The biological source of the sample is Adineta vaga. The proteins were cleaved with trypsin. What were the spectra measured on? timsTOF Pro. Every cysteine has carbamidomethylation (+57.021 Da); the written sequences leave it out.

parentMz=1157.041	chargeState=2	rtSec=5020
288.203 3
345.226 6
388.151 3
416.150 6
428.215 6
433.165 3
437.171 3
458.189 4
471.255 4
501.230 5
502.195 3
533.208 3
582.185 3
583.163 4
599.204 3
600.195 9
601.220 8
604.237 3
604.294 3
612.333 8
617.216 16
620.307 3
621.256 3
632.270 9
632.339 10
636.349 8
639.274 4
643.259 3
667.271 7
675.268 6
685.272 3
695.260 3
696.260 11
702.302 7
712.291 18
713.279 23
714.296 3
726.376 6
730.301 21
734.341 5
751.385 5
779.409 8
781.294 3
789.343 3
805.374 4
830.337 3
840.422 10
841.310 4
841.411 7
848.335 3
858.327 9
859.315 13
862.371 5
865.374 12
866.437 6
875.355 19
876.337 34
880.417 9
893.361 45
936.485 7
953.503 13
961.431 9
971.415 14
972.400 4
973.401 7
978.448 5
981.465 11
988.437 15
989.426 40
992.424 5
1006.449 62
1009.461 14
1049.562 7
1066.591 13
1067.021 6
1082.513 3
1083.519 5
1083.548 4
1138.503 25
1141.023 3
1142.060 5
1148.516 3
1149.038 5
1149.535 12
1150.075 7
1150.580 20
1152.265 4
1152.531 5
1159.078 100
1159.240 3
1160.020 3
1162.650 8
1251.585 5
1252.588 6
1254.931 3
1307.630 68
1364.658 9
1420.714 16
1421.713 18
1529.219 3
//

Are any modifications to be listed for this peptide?
Negative.

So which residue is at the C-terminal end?
Lysine, K.

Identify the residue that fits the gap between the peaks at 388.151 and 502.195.
Taking the difference yields 114.044, in agreement with asparagine (N), residue mass 114.043.

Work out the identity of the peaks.
y5+: 632.339
y6+: 779.409
y7+: 866.437
y8+: 981.465
y9+: 1082.513
y11+: 1307.630
y12+: 1420.714
b4+: 388.151
b5+: 502.195
b6+: 617.216
b7+: 730.301
b8+: 893.361
b9+: 1006.449
y14-NH3++: 840.422
b6-H2O+: 599.204
b6-NH3+: 600.195
b7-H2O+: 712.291
b7-NH3+: 713.279
b8-H2O+: 875.355
b8-NH3+: 876.337
b9-H2O+: 988.437
b9-NH3+: 989.426
a7+: 702.302
a8+: 865.374
a9+: 978.448
parent-NH3++: 1148.516
int DNDL: 458.189
y12+ isotope: 1421.713

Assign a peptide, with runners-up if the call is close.
#1 SNADNDLYLPQTDSFWEIGK: confident, 99%

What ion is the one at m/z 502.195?
m/z 502.195 = b5+; the first 5 residues (SNADN), charge 1+.

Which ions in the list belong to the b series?
b4, b5, b6, b7, b8 and b9.

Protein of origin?
Uncharacterized protein (EDS130_LOCUS10989, A0A814BDL5, Adineta ricciae), residues 9 to 28 (not unique: other genes encoding it, 7).